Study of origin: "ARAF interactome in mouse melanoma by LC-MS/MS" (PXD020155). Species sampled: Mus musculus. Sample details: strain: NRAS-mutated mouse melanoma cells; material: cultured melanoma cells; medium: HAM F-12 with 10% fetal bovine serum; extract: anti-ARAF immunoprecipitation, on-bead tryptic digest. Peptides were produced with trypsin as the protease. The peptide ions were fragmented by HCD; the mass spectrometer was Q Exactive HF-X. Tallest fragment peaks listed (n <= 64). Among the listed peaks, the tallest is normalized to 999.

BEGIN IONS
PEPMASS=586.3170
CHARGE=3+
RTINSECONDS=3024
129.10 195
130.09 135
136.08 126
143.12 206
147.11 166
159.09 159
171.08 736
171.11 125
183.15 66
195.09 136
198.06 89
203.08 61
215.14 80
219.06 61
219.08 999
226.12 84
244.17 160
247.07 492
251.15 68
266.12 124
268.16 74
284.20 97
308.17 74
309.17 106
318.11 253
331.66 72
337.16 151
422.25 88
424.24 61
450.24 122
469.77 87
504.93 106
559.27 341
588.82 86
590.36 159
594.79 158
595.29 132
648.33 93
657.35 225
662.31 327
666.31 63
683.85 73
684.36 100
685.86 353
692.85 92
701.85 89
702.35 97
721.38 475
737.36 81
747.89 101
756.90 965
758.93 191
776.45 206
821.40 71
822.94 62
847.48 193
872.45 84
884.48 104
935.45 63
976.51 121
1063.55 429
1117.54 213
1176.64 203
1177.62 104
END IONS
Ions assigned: 147.11 -> y1 | 821.40 -> y7 | 1117.54 -> y10 | 559.27 -> y10 2+ | 594.79 -> y11 2+ | 701.85 -> y13 2+ | 737.36 -> y14 2+ | 171.11 -> b2 | 284.20 -> b3 | 129.10 -> y1-H2O | 130.09 -> y1-NH3 | 692.85 -> y13-H2O 2+ | 143.12 -> a2 | 702.35 -> y13 2+ isotope
Best candidate: GILATLAPQAGSRENMK (90%)
Molecular formula: C74H129N23O24S | Calculated mass: 1755.9302 Da | Precursor error: -0.6 ppm | Backbone bonds with an ion: 7 of 16 | Protein's organism: Mus musculus | Measured neutral mass: 1755.929 Da | Residues whose order the peaks leave open: G1-I2, T5-L6, P8-A10, G11-M16